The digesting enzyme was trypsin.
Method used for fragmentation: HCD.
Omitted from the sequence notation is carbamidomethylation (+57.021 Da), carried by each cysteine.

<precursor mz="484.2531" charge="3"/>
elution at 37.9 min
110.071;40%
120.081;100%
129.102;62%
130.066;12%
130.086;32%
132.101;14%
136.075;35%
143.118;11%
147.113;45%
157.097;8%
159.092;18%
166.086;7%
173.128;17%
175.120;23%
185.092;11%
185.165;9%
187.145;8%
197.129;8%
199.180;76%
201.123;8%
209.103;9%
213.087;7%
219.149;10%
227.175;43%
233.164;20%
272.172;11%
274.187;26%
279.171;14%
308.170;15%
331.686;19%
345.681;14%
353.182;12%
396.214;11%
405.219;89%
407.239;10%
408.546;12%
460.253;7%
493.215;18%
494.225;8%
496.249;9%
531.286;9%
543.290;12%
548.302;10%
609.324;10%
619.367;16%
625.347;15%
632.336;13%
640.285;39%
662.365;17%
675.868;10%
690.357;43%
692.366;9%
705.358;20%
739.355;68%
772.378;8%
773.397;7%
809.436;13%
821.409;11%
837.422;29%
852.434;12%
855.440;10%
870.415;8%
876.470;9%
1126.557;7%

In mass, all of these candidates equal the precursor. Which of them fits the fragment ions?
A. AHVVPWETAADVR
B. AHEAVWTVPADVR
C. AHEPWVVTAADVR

A, i.e. AHVVPWETAADVR.

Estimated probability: 0.99
Peaks accounted for: imm. H (110.071), imm. W (159.092), y1 (175.120), b2 (209.103), y2 (274.187), b3 (308.170), b4 (407.239), y4 (460.253), b9^2 (496.249), y5 (531.286), y6 (632.336), y12^2 (690.357), y10-17 (1126.557)